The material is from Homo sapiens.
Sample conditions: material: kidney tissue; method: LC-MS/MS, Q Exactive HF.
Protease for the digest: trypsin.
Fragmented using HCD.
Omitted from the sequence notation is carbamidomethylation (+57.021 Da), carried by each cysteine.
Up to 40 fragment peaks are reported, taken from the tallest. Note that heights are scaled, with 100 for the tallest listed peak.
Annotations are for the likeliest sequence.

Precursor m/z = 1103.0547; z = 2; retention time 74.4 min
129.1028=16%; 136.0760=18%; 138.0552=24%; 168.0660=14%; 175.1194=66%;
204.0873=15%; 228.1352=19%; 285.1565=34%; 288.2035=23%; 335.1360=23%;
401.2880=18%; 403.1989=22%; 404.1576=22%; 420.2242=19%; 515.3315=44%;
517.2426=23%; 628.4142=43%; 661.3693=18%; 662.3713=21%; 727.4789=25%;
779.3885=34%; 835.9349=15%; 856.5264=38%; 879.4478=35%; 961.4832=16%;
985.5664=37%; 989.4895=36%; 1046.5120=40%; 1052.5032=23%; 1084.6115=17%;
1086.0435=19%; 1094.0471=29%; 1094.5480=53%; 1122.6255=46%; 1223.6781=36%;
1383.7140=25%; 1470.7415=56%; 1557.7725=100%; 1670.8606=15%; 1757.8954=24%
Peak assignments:
136.08: immonium Y
175.12: y1
228.14: b2
285.16: b3
288.20: y2
335.14: internal-NGY
401.29: y3
515.33: y4
517.24: b5-H2O
628.41: y5
727.48: y6
779.39: y13++
835.93: y14++
856.53: y7
879.45: y15++
985.57: y8
989.49: y17++
1046.51: y18++
1094.05: prec-H2O++
1094.55: prec-NH3++
1122.63: y9
1223.68: y10
1383.71: y11
1470.74: y12
1557.77: y13
1670.86: y14
1757.90: y15
Hits:
1. INGYSISSCTHEEVINLIR: 99%
Modified residues: only the fixed ones
Molecular formula: C94H153N27O32S
Calculated mass: 2204.0896 Da
Precursor error: +2.4 ppm
Explained intensity: 80%
Protein: Harmonin (USH1C, Q9Y6N9)
Location: 137-155
Stretches of unproven order: none